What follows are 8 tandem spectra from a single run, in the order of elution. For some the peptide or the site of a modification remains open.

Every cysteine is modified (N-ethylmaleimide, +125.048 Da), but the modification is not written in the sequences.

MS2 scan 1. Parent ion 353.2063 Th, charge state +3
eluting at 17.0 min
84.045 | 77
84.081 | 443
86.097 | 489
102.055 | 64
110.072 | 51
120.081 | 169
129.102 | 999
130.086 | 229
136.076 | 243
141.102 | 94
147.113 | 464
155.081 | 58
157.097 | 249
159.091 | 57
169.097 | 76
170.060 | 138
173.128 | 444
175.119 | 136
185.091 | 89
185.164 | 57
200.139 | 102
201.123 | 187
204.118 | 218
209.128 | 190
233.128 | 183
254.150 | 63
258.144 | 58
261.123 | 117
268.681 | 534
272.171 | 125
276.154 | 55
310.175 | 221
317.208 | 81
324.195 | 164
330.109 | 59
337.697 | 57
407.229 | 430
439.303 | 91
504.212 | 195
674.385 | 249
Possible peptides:
1. SPAKPGIPYK	0.99
Elemental formula: C50H80N12O13; Error: +0.3 ppm; Explained intensity: 57%; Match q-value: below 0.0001; Taxon: Rattus norvegicus; Neutral mass: 1056.597 Da
Assigned peaks: {"y1": 147.113, "y2": 310.175, "y3": 407.229, "y3++": 204.118, "y6": 674.385, "y6++": 337.697, "y9+++": 324.195, "b2": 185.091, "y1-H2O": 129.102, "y1-NH3": 130.086, "a2": 157.097, "imm. K-NH3": 84.081, "imm. L/I": 86.097, "imm. Y": 136.076}

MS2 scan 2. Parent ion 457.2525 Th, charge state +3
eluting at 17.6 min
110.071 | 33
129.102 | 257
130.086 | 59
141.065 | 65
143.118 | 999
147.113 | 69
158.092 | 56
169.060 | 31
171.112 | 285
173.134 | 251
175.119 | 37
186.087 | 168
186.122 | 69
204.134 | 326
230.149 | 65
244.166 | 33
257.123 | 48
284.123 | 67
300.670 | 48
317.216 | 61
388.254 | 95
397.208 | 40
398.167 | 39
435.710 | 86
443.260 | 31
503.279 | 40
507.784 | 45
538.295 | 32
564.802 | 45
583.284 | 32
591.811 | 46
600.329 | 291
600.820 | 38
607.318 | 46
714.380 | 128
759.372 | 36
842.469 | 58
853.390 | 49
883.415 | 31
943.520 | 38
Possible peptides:
1. GIANATKNPDAIGK	0.99
Elemental formula: C58H100N18O20; Error: -0.3 ppm; Explained intensity: 81%; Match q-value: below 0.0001; Taxon: Rattus norvegicus; Neutral mass: 1368.736 Da
Assigned peaks: {"y1": 147.113, "y2": 204.134, "y3": 317.216, "y4": 388.254, "y5": 503.279, "y6": 600.329, "y6++": 300.670, "y7": 714.380, "y8": 842.469, "y9": 943.520, "y10++": 507.784, "y11++": 564.802, "b2": 171.112, "y1-H2O": 129.102, "y1-NH3": 130.086, "y2-H2O": 186.122, "y12-NH3++": 591.811, "a2": 143.118, "int(AN-CO)": 158.092, "int(AN)": 186.087, "int(TK)": 230.149, "int(ANA)": 257.123, "int(PDA)": 284.123, "int(PDAI)": 397.208, "int(NPDA)": 398.167}

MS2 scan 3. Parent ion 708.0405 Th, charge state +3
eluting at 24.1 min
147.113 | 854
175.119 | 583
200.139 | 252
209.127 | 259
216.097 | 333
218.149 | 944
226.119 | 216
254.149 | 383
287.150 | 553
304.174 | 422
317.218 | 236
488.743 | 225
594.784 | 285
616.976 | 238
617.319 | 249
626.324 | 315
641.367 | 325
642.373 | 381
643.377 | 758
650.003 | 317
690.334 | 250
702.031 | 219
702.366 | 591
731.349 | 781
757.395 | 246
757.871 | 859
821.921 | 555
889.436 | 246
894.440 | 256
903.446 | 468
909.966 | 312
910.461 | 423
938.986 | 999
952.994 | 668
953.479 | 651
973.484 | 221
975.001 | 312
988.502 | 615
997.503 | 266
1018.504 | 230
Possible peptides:
1. FRPLNESEVNRGDKYVAK	0.90
Elemental formula: C93H148N28O29; Error: +1.4 ppm; Explained intensity: 50%; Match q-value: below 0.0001; Taxon: Rattus norvegicus; Neutral mass: 2121.100 Da
Assigned peaks: {"y1": 147.113, "y2": 218.149, "y3": 317.218, "y16++": 909.966, "b2": 304.174, "b6": 757.395, "b8": 973.484, "b13++": 757.871, "b14++": 821.921, "b15++": 903.446, "b16++": 952.994, "b17++": 988.502, "y2-H2O": 200.139, "b2-NH3": 287.150, "b15-H2O++": 894.440, "p-H2O+++": 702.031, "p-NH3+++": 702.366, "y16++ 13C": 910.461}

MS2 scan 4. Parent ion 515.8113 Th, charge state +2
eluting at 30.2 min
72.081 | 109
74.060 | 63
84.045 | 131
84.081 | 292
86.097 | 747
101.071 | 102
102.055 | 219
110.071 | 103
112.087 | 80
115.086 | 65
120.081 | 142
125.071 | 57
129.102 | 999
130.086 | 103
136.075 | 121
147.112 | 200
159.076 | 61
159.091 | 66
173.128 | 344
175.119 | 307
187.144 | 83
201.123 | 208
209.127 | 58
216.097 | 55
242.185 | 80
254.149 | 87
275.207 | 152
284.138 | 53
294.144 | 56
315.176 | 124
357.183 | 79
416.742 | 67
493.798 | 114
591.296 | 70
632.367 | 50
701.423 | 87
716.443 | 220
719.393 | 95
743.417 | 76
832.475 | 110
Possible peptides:
1. TGRPIAFIR	0.99
Elemental formula: C47H79N15O11; Error: -0.3 ppm; Explained intensity: 29%; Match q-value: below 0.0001; Neutral mass: 1029.608 Da
Assigned peaks: {"y1": 175.119, "y6": 716.443, "b2": 159.076, "b3": 315.176, "b7": 743.417, "a1": 74.060, "imm. L/I": 86.097, "imm. R-NH3": 112.087, "imm. F": 120.081}

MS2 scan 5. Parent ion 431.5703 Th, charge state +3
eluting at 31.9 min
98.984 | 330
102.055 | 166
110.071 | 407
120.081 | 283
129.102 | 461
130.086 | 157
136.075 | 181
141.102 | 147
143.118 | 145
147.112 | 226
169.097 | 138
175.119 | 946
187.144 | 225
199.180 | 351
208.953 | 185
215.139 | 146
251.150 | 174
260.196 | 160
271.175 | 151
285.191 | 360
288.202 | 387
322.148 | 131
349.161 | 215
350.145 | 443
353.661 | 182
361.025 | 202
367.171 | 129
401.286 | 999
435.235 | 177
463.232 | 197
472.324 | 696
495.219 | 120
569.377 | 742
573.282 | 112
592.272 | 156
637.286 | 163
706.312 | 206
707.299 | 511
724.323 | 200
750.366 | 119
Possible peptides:
1. QTHIEDPALIR	0.99
Elemental formula: C56H93N17O18; Error: +0.5 ppm; Explained intensity: 67%; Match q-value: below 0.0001; Neutral mass: 1291.689 Da
Assigned peaks: {"y1": 175.119, "y2": 288.202, "y3": 401.286, "y4": 472.324, "y5": 569.377, "y5++": 285.191, "b3": 367.171, "b6": 724.323, "y2-NH3": 271.175, "b3-H2O": 349.161, "b3-NH3": 350.145, "b4-NH3": 463.232, "b5-NH3": 592.272, "b6-H2O": 706.312, "b6-NH3": 707.299, "b6-H2O++": 353.661, "int(PA-CO)": 141.102, "int(PA)": 169.097, "int(HI)": 251.150, "int(HIED)": 495.219, "imm. E": 102.055, "imm. H": 110.071}

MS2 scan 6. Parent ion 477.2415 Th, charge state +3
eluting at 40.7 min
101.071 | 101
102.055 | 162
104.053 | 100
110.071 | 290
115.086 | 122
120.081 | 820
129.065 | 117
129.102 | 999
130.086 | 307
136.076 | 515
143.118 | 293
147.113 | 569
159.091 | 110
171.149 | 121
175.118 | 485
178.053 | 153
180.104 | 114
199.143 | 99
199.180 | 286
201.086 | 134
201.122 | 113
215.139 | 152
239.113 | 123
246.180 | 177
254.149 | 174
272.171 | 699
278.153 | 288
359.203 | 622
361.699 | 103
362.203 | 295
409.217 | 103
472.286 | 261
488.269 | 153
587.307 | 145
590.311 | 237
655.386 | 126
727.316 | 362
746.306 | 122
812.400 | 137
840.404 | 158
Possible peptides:
1. ERVCNLIDSGAK	0.90
Elemental formula: C59H100N18O21S; Error: -0.3 ppm; Explained intensity: 33%; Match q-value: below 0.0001; Taxon: Rattus norvegicus; Neutral mass: 1428.703 Da
Assigned peaks: {"y1": 147.113, "y4": 362.203, "y6": 590.311, "y8++": 409.217, "b5": 727.316, "b6": 840.404, "y1-H2O": 129.102, "y1-NH3": 130.086, "y2-NH3": 201.122, "a1": 102.055, "a6": 812.400}

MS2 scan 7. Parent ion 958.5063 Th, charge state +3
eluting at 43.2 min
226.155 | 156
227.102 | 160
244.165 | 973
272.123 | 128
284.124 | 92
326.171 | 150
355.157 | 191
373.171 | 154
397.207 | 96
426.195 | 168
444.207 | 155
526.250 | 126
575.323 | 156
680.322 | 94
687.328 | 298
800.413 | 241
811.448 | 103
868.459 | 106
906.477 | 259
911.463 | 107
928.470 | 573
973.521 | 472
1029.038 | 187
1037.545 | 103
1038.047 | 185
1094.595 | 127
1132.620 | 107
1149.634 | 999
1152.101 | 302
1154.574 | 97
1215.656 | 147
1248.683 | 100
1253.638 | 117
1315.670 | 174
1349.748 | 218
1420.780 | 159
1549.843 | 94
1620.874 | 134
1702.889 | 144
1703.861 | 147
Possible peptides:
1. AAETAKDIQPEVAEATVPGRPGAELQPK	0.99
Elemental formula: C124H205N35O43; Error: +1.4 ppm; Explained intensity: 84%; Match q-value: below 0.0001; Taxon: Rattus norvegicus; Neutral mass: 2872.497 Da
Assigned peaks: {"y2": 244.165, "y11": 1149.634, "y11++": 575.323, "y13": 1349.748, "y14": 1420.780, "y15": 1549.843, "y16": 1620.874, "y19++": 973.521, "y20++": 1037.545, "y23++": 1215.656, "b3": 272.123, "b4": 373.171, "b5": 444.207, "b7": 687.328, "b8": 800.413, "b9": 928.470, "b11": 1154.574, "b12": 1253.638, "b18++": 911.463, "b26++": 1315.670, "y2-H2O": 226.155, "y11-NH3": 1132.620, "y17-NH3": 1702.889, "y20-NH3++": 1029.038, "b4-H2O": 355.157, "b5-H2O": 426.195, "int(PE)": 227.102, "int(PEV)": 326.171, "int(PEVA)": 397.207, "int(PEVAE)": 526.250, "y20++ 13C": 1038.047}

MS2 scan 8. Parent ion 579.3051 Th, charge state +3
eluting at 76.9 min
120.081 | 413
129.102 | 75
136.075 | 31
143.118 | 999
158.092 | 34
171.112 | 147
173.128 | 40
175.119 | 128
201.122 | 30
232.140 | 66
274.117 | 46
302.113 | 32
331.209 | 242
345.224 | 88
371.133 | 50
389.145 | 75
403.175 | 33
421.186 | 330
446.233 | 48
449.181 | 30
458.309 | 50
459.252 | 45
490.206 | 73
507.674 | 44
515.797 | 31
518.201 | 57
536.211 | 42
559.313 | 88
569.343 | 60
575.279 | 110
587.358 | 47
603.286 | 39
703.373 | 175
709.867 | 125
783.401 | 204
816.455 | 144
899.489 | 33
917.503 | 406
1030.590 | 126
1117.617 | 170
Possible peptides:
1. LTSGSLSTSGILLDSER	0.65
Neutral mass: 1734.893 Da
Assigned peaks: {"y1": 175.119, "b5": 446.233, "b6": 559.313, "b12": 1117.617, "y1-NH3": 158.092}

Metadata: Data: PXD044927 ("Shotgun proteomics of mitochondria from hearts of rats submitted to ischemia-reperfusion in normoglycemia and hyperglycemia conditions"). The sample was sourced from Rattus norvegicus. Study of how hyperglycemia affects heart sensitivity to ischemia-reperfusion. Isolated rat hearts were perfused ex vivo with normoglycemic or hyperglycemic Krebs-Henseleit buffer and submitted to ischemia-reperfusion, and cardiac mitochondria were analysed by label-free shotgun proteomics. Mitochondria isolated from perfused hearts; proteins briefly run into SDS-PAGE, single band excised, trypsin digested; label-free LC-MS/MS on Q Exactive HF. The sample: material: cardiac mitochondria; treatment: ex vivo ischemia-reperfusion; medium: hyperglycemic Krebs-Henseleit buffer. The digest was prepared with trypsin. The measurements were made on Q Exactive HF.